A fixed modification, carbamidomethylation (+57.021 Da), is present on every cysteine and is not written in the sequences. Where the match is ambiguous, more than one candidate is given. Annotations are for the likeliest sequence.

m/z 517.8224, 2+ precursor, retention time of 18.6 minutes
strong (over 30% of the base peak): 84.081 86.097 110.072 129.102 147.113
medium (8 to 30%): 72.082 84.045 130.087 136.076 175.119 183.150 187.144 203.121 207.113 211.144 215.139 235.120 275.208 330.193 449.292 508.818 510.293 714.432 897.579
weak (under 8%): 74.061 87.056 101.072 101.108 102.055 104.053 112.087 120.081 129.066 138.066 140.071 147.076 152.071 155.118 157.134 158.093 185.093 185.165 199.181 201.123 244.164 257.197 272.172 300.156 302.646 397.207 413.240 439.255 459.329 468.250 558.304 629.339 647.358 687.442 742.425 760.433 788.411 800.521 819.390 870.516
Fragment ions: 84.081 imm(K-NH3); 86.097 imm(L/I); 101.108 imm(K); 110.072 imm(H); 129.102 y1-H2O; 130.087 y1-NH3; 147.113 y1; 183.150 int(PL-CO); 211.144 int(PL); 235.120 b2; 257.197 y2-H2O; 275.208 y2; 300.156 int(IDA); 330.193 b3-H2O; 413.240 int(LIDA); 439.255 int(PLID); 449.292 y8²⁺; 459.329 y4; 508.818 precursor-H2O²⁺; 510.293 int(PLIDA); 558.304 b5-H2O; 629.339 b6-H2O; 647.358 b6; 687.442 y6; 742.425 b7-H2O; 760.433 b7; 800.521 y7; 870.516 b8-H2O; 897.579 y8
Peptide call: HPLIDAIKK
Confidence: 0.99
PTMs: none; Monoisotopic mass: 1033.6284 Da; Share of listed intensity explained: 68%; Bond coverage: 7 of 8; Protein's organism: Echinococcus multilocularis; Observed mass: 1033.630 Da; Stretches of unproven order: I4-D5

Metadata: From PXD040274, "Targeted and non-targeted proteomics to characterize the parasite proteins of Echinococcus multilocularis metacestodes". The material is from Echinococcus multilocularis. Experimental condition: material: metacestode vesicle tissue; method: nanoLC C18, Q Exactive, data-dependent label-free. The sample was digested using trypsin. Fragment ions were generated by HCD.